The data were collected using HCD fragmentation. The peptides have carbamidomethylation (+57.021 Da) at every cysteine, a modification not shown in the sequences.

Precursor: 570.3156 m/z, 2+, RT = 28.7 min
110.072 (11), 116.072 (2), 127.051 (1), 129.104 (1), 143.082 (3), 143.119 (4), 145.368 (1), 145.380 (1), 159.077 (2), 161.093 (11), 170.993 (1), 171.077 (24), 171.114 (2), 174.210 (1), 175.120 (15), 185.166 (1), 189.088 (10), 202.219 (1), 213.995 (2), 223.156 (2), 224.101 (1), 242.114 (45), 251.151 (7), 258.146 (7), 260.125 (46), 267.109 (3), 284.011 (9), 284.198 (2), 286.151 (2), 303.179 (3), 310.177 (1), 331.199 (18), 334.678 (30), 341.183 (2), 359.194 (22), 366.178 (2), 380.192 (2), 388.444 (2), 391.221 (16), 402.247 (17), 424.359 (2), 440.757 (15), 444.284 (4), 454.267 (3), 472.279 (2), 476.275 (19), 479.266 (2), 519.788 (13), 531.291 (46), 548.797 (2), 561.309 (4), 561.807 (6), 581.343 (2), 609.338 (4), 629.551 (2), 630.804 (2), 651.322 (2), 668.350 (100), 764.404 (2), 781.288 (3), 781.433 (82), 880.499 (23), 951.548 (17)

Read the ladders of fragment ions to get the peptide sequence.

The uncharged mass of the precursor at m/z 570.3156 (2+) is 1138.617 Da.

y ladder as read from the C-terminus, with water plus a proton (19.018) as the base:
y1 175.120: +156.102 = R
y2 303.179: +128.059 = Q
y3 402.247: +99.068 = V
y4 531.291: +129.044 = E
y5 668.350: +137.059 = H
y6 781.433: +113.083 = L/I
y7 880.499: +99.066 = V
y8 951.548: +71.049 = A
What remains between the final y ion and the whole peptide (MH+)? 188.08 = a gap that may be G + M, or S + T (this step gives no order)

Reading from the N-terminal end, the b series starts at a proton (1.007):
b2 189.088: +188.081 = a gap that may be G + M, or S + T (this step gives no order)
b3 260.125: +71.037 = A
b4 359.194: +99.069 = V
b5 472.279: +113.085 = L/I
b6 609.338: +137.059 = H

That gives {188.081}AVLHEVQR; these steps do not settle the rest. Any L could be I.

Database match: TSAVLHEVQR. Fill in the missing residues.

188.081 Da is TS, whose residues add up to 188.080.
The whole peptide comes to 1138.609 Da, against 1138.617 measured.

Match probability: 0.99
Explained peaks: 175.120: y1, 303.179: y2, 402.247: y3, 531.291: y4, 668.350: y5, 334.678: y5^2+, 781.433: y6, 391.221: y6^2+, 880.499: y7, 440.757: y7^2+, 951.548: y8, 476.275: y8^2+, 519.788: y9^2+, 189.088: b2, 260.125: b3, 359.194: b4, 472.279: b5, 609.338: b6, 286.151: y2-NH3, 651.322: y5-NH3, 764.404: y6-NH3, 171.077: b2-H2O, 242.114: b3-H2O, 341.183: b4-H2O, 454.267: b5-H2O, 161.093: a2, 331.199: a4, 444.284: a5, 581.343: a6, 561.309: prec-H2O^2+, 143.119: internal-AV-CO, 159.077: internal-SA, 171.114: internal-AV, 223.156: internal-LH-CO, 251.151: internal-LH, 258.146: internal-SAV, 267.109: internal-HE, 284.198: internal-AVL, 366.178: internal-HEV, 380.192: internal-LHE, 479.266: internal-VLHE, 110.072: imm(H)